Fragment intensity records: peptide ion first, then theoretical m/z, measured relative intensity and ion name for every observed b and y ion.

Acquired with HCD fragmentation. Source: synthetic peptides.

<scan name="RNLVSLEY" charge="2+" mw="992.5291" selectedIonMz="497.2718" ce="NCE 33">
<mz>182.08 271.15 285.67 311.12 384.24 483.30 570.34 683.42 812.46</mz>
<i>870 20 40 40 100 240 540 700 1000</i>
<annotation>"y1" "b2" "b5²⁺" "y2" "b3" "b4" "b5" "b6" "b7"</annotation>
</scan>

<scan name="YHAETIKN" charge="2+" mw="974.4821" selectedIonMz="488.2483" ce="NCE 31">
<mz>133.06 261.16 301.13 372.17 406.72 501.21 602.26 675.37 715.34</mz>
<i>340 370 1000 220 130 140 250 310 140</i>
<annotation>"y1" "y2" "b2" "b3" "y7²⁺" "b4" "b5" "y6" "b6"</annotation>
</scan>

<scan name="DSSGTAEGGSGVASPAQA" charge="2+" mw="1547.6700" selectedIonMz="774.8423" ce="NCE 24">
<mz>218.11 386.20 473.24 519.20 544.27 648.25 849.32 901.44 1005.41 1030.48 1076.45 1163.48 1331.57</mz>
<i>300 1000 400 90 150 140 80 160 130 80 210 320 110</i>
<annotation>"y2" "y4" "y5" "b6" "y6" "b7" "b10" "y11" "b12" "y12" "b13" "b14" "b16"</annotation>
</scan>